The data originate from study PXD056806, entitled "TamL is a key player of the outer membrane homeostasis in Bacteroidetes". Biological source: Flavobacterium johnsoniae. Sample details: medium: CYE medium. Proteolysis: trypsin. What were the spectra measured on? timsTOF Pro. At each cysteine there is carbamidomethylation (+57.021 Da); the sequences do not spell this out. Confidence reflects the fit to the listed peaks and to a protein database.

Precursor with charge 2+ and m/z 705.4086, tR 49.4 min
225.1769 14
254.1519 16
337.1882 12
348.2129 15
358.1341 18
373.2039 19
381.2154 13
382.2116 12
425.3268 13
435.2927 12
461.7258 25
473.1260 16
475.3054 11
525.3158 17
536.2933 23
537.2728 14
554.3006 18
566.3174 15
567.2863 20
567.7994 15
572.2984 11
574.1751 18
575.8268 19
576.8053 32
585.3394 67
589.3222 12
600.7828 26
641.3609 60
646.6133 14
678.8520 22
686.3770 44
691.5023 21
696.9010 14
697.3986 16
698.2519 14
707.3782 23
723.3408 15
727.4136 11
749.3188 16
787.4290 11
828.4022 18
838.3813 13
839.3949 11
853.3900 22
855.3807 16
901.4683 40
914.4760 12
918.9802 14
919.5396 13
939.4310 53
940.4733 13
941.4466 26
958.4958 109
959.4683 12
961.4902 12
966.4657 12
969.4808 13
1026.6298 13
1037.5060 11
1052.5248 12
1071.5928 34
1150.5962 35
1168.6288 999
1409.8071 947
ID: KIPIGNTPDVLSR
Certainty: high
Runners-up: none
Elemental formula: C62H108N18O19; Precursor error: -0.8 ppm; Share of listed intensity explained: 73%; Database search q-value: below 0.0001; Species: Flavobacterium johnsoniae; Measured neutral mass: 1408.803 Da
Peak annotations:
225.1769 14 ?
254.1519 16 ?
337.1882 12 ?
348.2129 15 ?
358.1341 18 ?
373.2039 19 ?
381.2154 13 ?
382.2116 12 ?
425.3268 13 ?
435.2927 12 b4-NH3
461.7258 25 ?
473.1260 16 ?
475.3054 11 ?
525.3158 17 ?
536.2933 23 y10++
537.2728 14 ?
554.3006 18 ?
566.3174 15 b11-NH3++
567.2863 20 ?
567.7994 15 ?
572.2984 11 y5-NH3
574.1751 18 ?
575.8268 19 ?
576.8053 32 ?
585.3394 67 ?
589.3222 12 y5
600.7828 26 ?
641.3609 60 y12++
646.6133 14 ?
678.8520 22 ?
686.3770 44 y6
691.5023 21 ?
696.9010 14 precursor-NH3++
697.3986 16 precursor-NH3++ isotope
698.2519 14 ?
707.3782 23 ?
723.3408 15 ?
727.4136 11 ?
749.3188 16 ?
787.4290 11 y7
828.4022 18 ?
838.3813 13 ?
839.3949 11 ?
853.3900 22 ?
855.3807 16 ?
901.4683 40 y8
914.4760 12 ?
918.9802 14 ?
919.5396 13 ?
939.4310 53 ?
940.4733 13 y9-H2O
941.4466 26 ?
958.4958 109 y9
959.4683 12 ?
961.4902 12 ?
966.4657 12 ?
969.4808 13 ?
1026.6298 13 ?
1037.5060 11 ?
1052.5248 12 ?
1071.5928 34 y10
1150.5962 35 ?
1168.6288 999 y11
1409.8071 947 precursor
Probable co-eluting peptide: TASLAIMNNPSYK (2+), giving y7 853.39, y8 966.47, y9 1037.51, y10 1150.60